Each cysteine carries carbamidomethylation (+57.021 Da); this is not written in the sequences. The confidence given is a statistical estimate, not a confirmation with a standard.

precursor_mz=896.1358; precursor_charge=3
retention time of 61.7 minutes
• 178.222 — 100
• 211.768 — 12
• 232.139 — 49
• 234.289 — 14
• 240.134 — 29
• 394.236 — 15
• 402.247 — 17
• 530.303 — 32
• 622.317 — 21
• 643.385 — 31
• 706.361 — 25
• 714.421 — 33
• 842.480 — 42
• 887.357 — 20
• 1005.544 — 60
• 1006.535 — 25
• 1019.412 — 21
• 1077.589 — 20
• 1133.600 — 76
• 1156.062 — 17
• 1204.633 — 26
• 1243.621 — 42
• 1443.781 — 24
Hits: {"APGVNALYTINEPAAAGAYQAIQAVGR": "90%"}
Modified residues: none; Monoisotopic mass: 2685.3875 Da; Mass error: -0.7 ppm; Matched intensity: 58%; Backbone bonds with an ion: 10 of 26; Protein: Periplasmic binding protein/LacI transcriptional regulator (MSMEI_6622, I7FVR7); Protein positions: 220-246
Ion assignments: y2 (232.14), int(PAA) (240.13), y4 (402.25), y5 (530.30), y6 (643.39), y7 (714.42), y8 (842.48), y9 (1005.54), y11 (1133.60), y12 (1204.63), b12 (1243.62)

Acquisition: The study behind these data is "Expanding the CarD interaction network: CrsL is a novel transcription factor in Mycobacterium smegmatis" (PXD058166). The sample under study is from Mycolicibacterium smegmatis. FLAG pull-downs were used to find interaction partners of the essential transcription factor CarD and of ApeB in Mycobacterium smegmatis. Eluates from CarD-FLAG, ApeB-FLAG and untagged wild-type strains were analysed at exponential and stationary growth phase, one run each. Recorded for this sample: material: cells; genotype: ApeB-FLAG; treatment: anhydrotetracycline induction; dose: 10 ng/mL anhydrotetracycline; time: stationary phase (24 h); medium: Middlebrook 7H9 with 0.2% glycerol and 0.05% Tween 80; extract: anti-FLAG immunoprecipitation eluate. Proteins were digested with trypsin. Tandem mass spectra were obtained on Orbitrap Fusion Lumos by means of HCD fragmentation.